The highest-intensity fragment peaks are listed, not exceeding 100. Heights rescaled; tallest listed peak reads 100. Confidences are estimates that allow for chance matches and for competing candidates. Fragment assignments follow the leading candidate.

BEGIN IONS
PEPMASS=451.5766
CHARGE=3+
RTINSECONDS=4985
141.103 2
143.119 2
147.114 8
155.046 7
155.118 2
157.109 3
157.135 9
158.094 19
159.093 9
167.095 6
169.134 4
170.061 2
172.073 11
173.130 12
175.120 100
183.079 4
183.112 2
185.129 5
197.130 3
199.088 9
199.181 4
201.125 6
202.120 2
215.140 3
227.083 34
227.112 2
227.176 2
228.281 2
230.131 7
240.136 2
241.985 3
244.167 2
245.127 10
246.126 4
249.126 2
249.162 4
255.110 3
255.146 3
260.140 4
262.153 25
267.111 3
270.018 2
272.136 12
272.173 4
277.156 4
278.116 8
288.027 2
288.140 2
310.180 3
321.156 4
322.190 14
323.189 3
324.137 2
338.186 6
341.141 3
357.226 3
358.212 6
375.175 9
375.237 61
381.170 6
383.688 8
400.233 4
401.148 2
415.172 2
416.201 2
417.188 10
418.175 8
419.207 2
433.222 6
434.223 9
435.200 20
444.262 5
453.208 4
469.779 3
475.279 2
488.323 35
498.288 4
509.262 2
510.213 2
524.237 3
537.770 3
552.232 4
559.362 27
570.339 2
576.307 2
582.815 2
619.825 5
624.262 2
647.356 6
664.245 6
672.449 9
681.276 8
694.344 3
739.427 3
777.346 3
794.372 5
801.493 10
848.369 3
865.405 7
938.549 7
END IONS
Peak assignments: 155.05 b2-NH3, 157.11 y1-H2O, 157.14 internal LA-CO, 158.09 y1-NH3, 159.09 W immonium, 172.07 b2, 173.13 internal LS-CO, 175.12 y1, 183.11 internal LS-H2O, 185.13 internal LA, 199.18 internal IL-CO, 201.13 internal LS, 227.18 internal IL, 245.13 y2-NH3, 262.15 y2, 341.14 b5²⁺, 357.23 y3-H2O, 358.21 y3-NH3, 375.24 y3, 381.17 internal WH[Carbamidomethyl], 488.32 y4, 498.29 y8²⁺, 510.21 internal WH[Carbamidomethyl]E, 524.24 a4, 537.77 b9-NH3²⁺, 552.23 b4, 559.36 y5, 582.82 y9-NH3²⁺, 664.25 b5-NH3, 672.45 y6, 681.28 b5, 777.35 b6-NH3, 794.37 b6, 801.49 y7, 848.37 b7-NH3, 865.41 b7
Peptide: GNWH[Carbamidomethyl]ELAILSR
Match confidence: very weak, 35%
Other candidates: [Carbamidomethyl]-GNWHELAILSR (very weak, 30%); something unlisted (very weak, 35%)
The fragments leave the site open.
Neutral mass: 1351.708 Da

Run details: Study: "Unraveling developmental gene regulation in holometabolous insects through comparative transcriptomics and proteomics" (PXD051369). Species sampled: Bombyx mori. Sample conditions: material: whole animal; time: egg, freshly laid (white); stage: egg. Digestion of the proteins employed trypsin. Peptides were fragmented with HCD and the spectra were recorded on Orbitrap Exploris 480.